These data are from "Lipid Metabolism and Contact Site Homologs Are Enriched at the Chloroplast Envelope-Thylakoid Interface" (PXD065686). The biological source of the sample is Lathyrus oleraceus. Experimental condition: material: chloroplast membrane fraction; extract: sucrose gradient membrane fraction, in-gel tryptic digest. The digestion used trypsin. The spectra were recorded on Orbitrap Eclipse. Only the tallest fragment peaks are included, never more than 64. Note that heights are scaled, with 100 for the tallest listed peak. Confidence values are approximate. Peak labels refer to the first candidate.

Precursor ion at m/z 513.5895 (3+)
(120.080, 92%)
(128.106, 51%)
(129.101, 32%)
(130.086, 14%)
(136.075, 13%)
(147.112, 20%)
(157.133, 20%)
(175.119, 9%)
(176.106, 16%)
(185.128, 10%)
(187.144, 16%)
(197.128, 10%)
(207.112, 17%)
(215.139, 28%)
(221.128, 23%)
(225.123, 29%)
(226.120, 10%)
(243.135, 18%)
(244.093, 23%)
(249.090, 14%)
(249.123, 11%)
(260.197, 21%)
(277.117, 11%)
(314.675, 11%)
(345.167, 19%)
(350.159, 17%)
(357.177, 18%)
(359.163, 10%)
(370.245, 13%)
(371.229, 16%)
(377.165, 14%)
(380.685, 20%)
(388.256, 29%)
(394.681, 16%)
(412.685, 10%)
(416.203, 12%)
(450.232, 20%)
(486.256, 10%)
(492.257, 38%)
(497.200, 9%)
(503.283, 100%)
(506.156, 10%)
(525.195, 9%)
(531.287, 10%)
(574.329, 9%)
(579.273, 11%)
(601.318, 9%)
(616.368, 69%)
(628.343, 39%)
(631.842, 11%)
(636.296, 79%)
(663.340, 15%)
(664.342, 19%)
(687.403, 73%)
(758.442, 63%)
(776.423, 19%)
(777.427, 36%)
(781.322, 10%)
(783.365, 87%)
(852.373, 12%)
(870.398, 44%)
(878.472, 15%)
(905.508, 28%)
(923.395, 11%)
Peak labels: 503.283 is y4 | 120.080 is Imm-F | 687.403 is y6 | 616.368 is y5 | 758.442 is y7 | 492.257 is precursor-CH4SO³⁺ | 129.101 is y1-H2O | 388.256 is y3 | 905.508 is y8 | 260.197 is y2 | 147.112 is y1 | 357.177 is LN[Deamidated]Q internal | 371.229 is y3-NH3 | 130.086 is y1-NH3 | 249.090 is a2 | 370.245 is y3-H2O | 631.842 is y11²⁺ | 923.395 is b8 | 506.156 is b4 | 781.322 is b6 | 486.256 is y4-NH3 | 574.329 is y10²⁺
Likeliest peptide: M[Oxidation]EDNKFAALN[Deamidated]QLK 0.98
Modified residues: oxidation on M1 and deamidation on N10 | Bonds covered: 11 of 12 | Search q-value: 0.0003 | Stretches of unproven order: M1-E2